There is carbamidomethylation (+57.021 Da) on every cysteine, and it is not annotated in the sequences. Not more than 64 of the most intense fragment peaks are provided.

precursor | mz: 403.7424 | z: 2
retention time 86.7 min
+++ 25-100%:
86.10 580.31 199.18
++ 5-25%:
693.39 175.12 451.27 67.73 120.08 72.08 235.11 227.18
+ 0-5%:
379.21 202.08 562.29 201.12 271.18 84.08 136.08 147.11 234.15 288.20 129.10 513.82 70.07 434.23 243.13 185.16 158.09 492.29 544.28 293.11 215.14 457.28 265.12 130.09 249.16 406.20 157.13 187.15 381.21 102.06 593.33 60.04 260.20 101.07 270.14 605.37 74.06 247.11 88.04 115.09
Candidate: LLQASFK
ID confidence: 0.40
Other candidates: IIAQFSK (prob. 0.20)
Measured neutral mass: 805.470 Da
Labelled peaks (best match): 60.04 is imm(S), 84.08 is imm(K-NH3), 86.10 is imm(L/I), 101.07 is imm(Q), 120.08 is imm(F), 129.10 is y1-H2O, 130.09 is y1-NH3, 147.11 is y1, 199.18 is a2, 227.18 is b2, 235.11 is int. SF, 381.21 is y3, 562.29 is y5-H2O, 580.31 is y5, 693.39 is y6

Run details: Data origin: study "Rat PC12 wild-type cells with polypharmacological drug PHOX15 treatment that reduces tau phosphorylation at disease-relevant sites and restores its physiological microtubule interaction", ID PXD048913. Taxonomy: Rattus norvegicus. Proteolysis: trypsin. Measurements were performed with Q Exactive as the instrument.